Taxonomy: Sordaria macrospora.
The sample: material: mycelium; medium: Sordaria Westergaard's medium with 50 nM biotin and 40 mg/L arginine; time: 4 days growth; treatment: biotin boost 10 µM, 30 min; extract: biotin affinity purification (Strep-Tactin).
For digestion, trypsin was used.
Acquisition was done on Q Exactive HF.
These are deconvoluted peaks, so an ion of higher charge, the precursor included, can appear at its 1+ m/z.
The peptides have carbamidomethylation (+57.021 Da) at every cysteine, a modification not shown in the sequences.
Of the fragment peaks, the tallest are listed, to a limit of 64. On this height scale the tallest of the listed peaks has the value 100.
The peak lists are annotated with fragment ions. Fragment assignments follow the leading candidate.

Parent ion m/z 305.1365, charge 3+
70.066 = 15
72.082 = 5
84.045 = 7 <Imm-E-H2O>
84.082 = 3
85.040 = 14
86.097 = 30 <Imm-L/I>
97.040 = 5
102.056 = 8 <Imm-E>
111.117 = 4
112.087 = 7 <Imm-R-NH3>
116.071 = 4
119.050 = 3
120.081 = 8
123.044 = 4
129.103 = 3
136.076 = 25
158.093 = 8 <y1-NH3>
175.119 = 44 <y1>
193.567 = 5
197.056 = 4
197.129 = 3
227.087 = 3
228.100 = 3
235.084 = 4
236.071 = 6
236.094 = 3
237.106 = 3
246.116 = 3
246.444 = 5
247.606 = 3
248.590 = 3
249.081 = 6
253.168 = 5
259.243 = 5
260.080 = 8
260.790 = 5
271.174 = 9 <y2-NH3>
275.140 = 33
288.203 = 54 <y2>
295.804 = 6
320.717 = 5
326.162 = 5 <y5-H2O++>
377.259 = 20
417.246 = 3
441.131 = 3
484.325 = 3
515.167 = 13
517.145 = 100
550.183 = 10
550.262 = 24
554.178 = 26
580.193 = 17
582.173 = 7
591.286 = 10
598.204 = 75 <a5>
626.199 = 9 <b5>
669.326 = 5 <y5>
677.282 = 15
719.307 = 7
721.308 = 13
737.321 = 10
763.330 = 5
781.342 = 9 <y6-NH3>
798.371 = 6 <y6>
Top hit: DEQ(deam)DHIR
Est. probability: 90%
Modifications: deamidation on Q3 | Elemental formula: C36H56N12O16 | Calculated mass: 912.3937 Da | Precursor error: -6.6 ppm | Matched intensity: 36% | Cleavages seen: 4 of 6 | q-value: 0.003 | Species: Sordaria macrospora | Order not shown by the fragments: Q3-H5